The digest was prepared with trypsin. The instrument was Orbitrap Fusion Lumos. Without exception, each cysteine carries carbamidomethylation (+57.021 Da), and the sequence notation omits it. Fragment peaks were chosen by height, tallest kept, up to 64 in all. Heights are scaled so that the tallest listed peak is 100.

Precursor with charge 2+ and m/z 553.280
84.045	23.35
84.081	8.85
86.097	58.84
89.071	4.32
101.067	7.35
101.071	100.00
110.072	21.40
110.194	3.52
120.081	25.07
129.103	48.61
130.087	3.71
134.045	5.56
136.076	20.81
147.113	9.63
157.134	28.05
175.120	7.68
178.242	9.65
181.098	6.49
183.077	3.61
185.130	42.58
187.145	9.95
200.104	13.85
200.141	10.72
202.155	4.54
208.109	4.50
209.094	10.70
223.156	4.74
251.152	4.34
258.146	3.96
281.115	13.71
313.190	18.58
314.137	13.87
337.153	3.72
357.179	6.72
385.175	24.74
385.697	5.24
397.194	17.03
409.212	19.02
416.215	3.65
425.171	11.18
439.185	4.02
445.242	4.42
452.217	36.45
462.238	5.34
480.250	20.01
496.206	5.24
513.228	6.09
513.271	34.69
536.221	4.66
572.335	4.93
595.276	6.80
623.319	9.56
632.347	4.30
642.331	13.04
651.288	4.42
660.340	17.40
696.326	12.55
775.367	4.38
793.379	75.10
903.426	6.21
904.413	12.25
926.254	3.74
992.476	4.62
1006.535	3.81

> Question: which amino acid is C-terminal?
The residue is aspartate (D).

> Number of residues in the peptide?
Number of residues: 10.

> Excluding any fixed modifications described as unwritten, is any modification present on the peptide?
Modifications to report: none.

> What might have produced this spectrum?
IAQPTDAKFD (confident, 99%)

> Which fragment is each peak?
y1 134.05
y2 281.12
y3 409.21
y4 480.25
y5 595.28
y6 696.33
y7 793.38
y7++ 397.19
y9 992.48
b2 185.13
b3 313.19
y4-H2O 462.24
y7-H2O 775.37
y8-H2O 903.43
y8-NH3 904.41
y8-H2O++ 452.22
a2 157.13
int. AQ 200.10
int. AK 200.14
int. PTD 314.14
int. PTDA 385.18
int. TDAK 416.22
int. PTDAK 513.27
int. PTDAKF 660.34
imm(Q-NH3) 84.05
imm(K-NH3) 84.08
imm(L/I) 86.10
imm(Q) 101.07
imm(F) 120.08

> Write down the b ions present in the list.
b2 and b3.